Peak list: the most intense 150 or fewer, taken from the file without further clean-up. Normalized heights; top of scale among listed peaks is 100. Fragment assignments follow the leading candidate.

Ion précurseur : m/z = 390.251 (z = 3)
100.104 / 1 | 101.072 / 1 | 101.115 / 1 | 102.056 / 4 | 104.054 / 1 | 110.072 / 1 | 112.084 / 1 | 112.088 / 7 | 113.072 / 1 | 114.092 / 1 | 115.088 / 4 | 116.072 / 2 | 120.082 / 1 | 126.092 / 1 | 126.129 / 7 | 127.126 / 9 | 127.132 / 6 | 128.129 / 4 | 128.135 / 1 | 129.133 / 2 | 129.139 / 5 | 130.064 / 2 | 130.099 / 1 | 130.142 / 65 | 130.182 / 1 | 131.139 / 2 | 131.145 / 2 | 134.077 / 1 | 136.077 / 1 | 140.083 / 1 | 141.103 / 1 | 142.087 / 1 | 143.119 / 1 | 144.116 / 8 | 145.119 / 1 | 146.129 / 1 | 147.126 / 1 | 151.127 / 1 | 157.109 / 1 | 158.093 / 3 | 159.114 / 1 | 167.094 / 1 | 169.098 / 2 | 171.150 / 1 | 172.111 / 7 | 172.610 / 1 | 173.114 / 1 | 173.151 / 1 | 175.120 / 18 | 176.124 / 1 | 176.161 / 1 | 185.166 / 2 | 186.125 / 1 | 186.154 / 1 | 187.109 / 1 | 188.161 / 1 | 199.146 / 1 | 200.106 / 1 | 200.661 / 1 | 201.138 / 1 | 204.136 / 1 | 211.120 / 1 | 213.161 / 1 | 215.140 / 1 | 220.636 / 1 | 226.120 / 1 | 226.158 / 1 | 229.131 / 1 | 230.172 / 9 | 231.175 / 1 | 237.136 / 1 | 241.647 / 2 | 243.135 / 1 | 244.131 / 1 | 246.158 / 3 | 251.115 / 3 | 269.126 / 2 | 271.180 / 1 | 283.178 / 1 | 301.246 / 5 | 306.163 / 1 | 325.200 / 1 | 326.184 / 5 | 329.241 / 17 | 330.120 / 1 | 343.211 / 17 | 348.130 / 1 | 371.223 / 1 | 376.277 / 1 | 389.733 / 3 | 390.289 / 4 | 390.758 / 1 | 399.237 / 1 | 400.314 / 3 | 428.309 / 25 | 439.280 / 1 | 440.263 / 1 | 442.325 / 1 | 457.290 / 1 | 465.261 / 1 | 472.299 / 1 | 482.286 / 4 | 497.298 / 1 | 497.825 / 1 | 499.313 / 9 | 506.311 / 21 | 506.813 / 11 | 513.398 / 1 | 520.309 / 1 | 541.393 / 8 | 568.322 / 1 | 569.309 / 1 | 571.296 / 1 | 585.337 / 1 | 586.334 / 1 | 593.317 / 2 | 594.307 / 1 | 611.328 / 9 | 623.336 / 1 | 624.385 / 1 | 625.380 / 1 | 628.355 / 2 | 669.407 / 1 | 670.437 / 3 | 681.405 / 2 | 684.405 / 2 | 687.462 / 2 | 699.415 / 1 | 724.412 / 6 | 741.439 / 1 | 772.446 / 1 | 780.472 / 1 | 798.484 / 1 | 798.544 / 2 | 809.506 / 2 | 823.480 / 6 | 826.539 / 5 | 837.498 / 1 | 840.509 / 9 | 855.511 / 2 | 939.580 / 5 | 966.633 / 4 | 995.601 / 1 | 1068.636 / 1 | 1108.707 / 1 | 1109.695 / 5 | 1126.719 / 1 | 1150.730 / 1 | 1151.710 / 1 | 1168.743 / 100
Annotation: y1 at 175.120, y2 at 246.158, y3 at 343.211, y3(2+) at 172.111, y4 at 499.313, y5 at 628.355, y6 at 741.439, y6(2+) at 371.223, y7 at 840.509, b1 at 329.241, b2 at 428.309, b3 at 541.393, b4 at 670.437, b5 at 826.539, y1-H2O at 157.109, y1-NH3 at 158.093, y2-NH3 at 229.131, y3-H2O at 325.200, y3-NH3 at 326.184, y4-NH3 at 482.286, y4-NH3(2+) at 241.647, y5-NH3 at 611.328, y6-NH3 at 724.412, y7-NH3 at 823.480, b5-NH3 at 809.506, a1 at 301.246, a2 at 400.314, a3 at 513.398, a5 at 798.544, parent at 1168.743, internal PA-CO at 141.103, internal PA at 169.098, internal VI-CO at 185.166, internal VI at 213.161, internal IE-CO at 215.140, internal IE at 243.135, internal IER at 399.237, E immonium at 102.056, R-NH3 immonium at 112.088, whole tag at 230.172, tag reporter at 126.129, tag reporter at 127.126, tag reporter at 127.132, tag reporter at 128.129, tag reporter at 128.135, tag reporter at 129.133, tag reporter at 129.139, tag reporter at 130.142, tag reporter at 131.139, tag reporter at 131.145, y3(2+) M+1 at 172.610, y1 M+1 at 176.124, whole tag M+1 at 231.175
Suggested sequence: [+229.1629]-VVIERPAR
Certainty: confident, 99%
Modifications: a TMT 6/10/11-plex tag on the N-terminus; Calculated monoisotopic mass: 1167.7291 Da; Explained intensity: 74%; Bonds covered: 7 of 7; Precursor neutral mass: 1167.731 Da; Order taken from the database: none

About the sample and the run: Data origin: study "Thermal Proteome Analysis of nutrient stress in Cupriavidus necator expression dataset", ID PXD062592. The sample material stems from Cupriavidus necator H16. Recorded for this sample: strain: H16; material: cells. Enzyme used for proteolysis: trypsin. Instrument for these spectra: Q Exactive. The software merged each recognised isotope cluster into one peak at charge 1.